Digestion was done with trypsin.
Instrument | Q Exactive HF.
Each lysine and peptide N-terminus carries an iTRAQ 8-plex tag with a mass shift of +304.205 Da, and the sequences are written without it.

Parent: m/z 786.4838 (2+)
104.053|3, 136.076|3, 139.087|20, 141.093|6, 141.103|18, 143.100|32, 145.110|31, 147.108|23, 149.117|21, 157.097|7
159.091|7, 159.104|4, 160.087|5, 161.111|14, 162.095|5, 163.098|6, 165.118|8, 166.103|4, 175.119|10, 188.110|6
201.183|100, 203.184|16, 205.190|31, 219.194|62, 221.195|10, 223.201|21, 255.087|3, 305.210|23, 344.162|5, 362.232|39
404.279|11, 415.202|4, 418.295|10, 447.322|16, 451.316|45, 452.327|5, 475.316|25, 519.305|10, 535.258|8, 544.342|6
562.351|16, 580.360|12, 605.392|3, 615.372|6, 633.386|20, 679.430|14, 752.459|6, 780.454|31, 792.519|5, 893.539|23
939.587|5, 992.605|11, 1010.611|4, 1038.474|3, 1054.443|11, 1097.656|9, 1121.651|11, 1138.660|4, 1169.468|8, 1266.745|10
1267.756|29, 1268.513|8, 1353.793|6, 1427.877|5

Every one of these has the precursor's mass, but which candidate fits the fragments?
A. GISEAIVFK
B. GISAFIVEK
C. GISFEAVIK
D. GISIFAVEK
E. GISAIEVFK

Final answer: B, GISAFIVEK. Matched b and y ion counts: 7 for A, 15 for B, 7 for C, 11 for D and 9 for E.

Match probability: 99%
Fragment annotation:
| m/z | ion |
|---|---|
| 451.316 | y_1 |
| 580.360 | y_2 |
| 679.430 | y_3 |
| 792.519 | y_4 |
| 939.587 | y_5 |
| 1010.611 | y_6 |
| 1097.656 | y_7 |
| 362.232 | b_1 |
| 475.316 | b_2 |
| 562.351 | b_3 |
| 633.386 | b_4 |
| 780.454 | b_5 |
| 893.539 | b_6 |
| 992.605 | b_7 |
| 1121.651 | b_8 |
| 544.342 | b_3-H2O |
| 615.372 | b_4-H2O |
| 447.322 | a_2 |
| 605.392 | a_4 |
| 752.459 | a_5 |
| 305.210 | intact tag |